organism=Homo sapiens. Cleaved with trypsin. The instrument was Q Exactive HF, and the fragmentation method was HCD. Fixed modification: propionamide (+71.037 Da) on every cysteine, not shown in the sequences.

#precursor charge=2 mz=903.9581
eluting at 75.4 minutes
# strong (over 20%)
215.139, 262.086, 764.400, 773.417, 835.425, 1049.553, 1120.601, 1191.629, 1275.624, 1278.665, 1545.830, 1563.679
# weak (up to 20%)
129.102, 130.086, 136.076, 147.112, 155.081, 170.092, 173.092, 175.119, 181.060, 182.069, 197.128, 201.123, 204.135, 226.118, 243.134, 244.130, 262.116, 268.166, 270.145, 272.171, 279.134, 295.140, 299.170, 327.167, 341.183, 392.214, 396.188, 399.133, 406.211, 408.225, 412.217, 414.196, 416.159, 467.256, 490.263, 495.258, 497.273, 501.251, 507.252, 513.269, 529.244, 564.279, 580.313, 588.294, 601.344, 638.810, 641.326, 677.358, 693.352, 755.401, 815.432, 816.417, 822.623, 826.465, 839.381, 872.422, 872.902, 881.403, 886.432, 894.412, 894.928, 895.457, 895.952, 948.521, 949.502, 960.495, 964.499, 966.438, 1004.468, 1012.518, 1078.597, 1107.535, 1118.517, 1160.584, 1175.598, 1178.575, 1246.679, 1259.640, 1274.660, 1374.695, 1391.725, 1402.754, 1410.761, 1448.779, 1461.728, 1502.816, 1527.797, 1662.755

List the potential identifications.
NM[+15.9949]PGLSAATLASLGGTSSR - 99%

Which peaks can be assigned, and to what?
1545.830 = y17, 1278.665 = y14, 262.086 = b2, 773.417 = y17++, 1120.601 = y12, 835.425 = y9, 1049.553 = y11, 1191.629 = y13, 215.139 = TL internal, 764.400 = y8, 564.279 = y6, 948.521 = y10, 175.119 = y1, 1391.725 = y15, 244.130 = AAT internal, 1448.779 = y16, 173.092 = AT internal, 895.952 = p-NH3++ isotope, 677.358 = y7, 1374.695 = y15-NH3, 226.118 = AAT-H2O internal, 197.128 = TL-H2O internal, 497.273 = PGLSAA internal, 895.457 = p-NH3++, 155.081 = PG internal, 1527.797 = y17-H2O, 529.244 = b5, 268.166 = PGL internal, 416.159 = b4, 295.140 = b3-CH4SO, 501.251 = a5, 399.133 = b4-NH3, 507.252 = y5, 201.123 = LS internal

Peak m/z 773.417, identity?
It is y17++ at m/z 773.417: the last 17 residues (PGLSAATLASLGGTSSR), charge 2+.